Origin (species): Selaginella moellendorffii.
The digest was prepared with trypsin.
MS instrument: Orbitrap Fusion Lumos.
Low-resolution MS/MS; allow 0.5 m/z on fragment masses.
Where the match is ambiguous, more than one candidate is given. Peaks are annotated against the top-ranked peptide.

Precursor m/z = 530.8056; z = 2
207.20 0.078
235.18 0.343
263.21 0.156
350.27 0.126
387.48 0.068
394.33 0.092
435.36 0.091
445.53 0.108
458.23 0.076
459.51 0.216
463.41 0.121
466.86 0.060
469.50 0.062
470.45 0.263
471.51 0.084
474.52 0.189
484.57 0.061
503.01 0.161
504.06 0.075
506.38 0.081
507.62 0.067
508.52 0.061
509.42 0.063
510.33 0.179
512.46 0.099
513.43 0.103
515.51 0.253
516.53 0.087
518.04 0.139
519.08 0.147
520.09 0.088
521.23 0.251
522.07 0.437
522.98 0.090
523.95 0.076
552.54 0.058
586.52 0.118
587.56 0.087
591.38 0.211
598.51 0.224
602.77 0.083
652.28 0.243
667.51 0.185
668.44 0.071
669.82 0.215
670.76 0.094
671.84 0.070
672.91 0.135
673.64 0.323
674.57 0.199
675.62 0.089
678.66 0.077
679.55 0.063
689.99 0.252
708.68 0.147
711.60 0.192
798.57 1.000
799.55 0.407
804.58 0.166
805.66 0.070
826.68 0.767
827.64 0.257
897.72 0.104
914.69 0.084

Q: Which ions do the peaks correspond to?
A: 470.45 = y4, 598.51 = y5 +Q, 711.60 = y6 +L, 826.68 = y7 +D, 897.72 = y8 +A, 235.18 = b2 +YA, 350.27 = b3 +D, 463.41 = b4 +L, 591.38 = b5 +Q, 914.69 = b8 +PIL, 207.20 = a2, 435.36 = a4, 522.07 = p-H2O++, 471.51 = y4 iso1, 827.64 = y7 iso1

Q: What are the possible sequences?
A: YADLQPILK
Certainty: 99%